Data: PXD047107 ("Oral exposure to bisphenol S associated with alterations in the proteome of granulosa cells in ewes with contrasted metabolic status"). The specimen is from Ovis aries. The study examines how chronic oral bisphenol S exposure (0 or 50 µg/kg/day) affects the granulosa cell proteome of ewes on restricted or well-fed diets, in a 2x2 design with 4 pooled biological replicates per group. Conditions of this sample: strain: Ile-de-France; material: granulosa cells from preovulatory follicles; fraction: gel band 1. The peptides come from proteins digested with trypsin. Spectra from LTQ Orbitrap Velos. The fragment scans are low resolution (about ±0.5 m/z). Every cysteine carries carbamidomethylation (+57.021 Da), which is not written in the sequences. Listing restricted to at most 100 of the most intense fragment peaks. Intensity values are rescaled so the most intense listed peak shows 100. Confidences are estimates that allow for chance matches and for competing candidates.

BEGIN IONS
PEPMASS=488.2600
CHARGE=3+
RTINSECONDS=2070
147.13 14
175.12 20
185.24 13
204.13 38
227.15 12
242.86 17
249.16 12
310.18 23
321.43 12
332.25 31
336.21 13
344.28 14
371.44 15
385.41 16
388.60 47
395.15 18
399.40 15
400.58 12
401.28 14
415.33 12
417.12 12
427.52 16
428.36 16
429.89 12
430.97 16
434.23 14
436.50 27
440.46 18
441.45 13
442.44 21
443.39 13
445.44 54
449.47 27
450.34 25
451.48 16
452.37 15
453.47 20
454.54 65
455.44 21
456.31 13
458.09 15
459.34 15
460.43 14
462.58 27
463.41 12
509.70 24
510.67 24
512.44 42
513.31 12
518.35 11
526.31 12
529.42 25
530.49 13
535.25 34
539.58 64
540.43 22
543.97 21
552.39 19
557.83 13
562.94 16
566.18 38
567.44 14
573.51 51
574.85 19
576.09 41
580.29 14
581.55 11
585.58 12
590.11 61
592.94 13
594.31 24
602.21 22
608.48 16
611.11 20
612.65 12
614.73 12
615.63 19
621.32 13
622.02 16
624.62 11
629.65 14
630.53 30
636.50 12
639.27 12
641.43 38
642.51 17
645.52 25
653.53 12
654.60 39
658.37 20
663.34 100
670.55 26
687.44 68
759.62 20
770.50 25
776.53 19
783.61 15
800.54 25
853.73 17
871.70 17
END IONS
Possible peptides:
* KGSDFQLNQLQGK: almost certain, 99%
Formula: C63H103N19O21 | Error: +0.4 ppm | Explained intensity: 25% | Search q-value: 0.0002 | Protein match: Signal recognition particle receptor subunit beta (JEQ12_001804, A0A836AQP3) | Position in protein: 122-134
Interpreted peaks:
  663.34 b6
  687.44 y6
  445.44 y4
  573.51 y5
  388.60 b7++
  204.13 y2
  566.18 b10++
  535.25 b5
  332.25 y3
  630.53 b11++
  800.54 y7
  776.53 b7
  344.28 y6++
  147.13 y1